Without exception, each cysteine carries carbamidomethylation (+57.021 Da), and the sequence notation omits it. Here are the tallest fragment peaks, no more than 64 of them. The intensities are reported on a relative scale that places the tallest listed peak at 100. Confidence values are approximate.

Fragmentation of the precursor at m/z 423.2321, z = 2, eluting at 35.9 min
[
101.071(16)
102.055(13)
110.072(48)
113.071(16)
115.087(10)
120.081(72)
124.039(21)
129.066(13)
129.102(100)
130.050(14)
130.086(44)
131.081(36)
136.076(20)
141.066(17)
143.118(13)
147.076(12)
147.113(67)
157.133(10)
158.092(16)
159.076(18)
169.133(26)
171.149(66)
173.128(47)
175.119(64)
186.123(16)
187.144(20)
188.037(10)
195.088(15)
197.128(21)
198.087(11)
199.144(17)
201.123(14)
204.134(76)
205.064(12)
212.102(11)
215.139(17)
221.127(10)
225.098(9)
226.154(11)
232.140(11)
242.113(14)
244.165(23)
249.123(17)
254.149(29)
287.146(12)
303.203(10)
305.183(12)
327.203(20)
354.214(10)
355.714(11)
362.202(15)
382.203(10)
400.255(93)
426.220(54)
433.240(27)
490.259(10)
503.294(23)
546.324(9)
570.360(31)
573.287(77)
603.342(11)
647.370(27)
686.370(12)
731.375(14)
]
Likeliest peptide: AGM(+15.99)GLPVGK [0.99]
PTMs: oxidation on M3 | Calculated mass: 844.4477 Da | Explained intensity: 31% | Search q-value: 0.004 | Measured neutral mass: 844.450 Da
Assigned peaks: 147.113: y1 | 204.134: y2 | 303.203: y3 | 400.255: y4 | 570.360: y6 | 129.066: b2 | 129.102: y1-18 | 130.086: y1-17 | 186.123: y2-18 | 212.102: b3-64 | 101.071: a2 | 254.149: internal PVG

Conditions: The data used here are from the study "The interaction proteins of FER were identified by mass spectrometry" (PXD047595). Material from Arabidopsis thaliana was analysed. Conditions of this sample: genotype: FER-GFP transgenic; treatment: FER-GFP pull-down. Protein cleavage by trypsin. Mass spectrometer Q Exactive Plus, fragmentation HCD.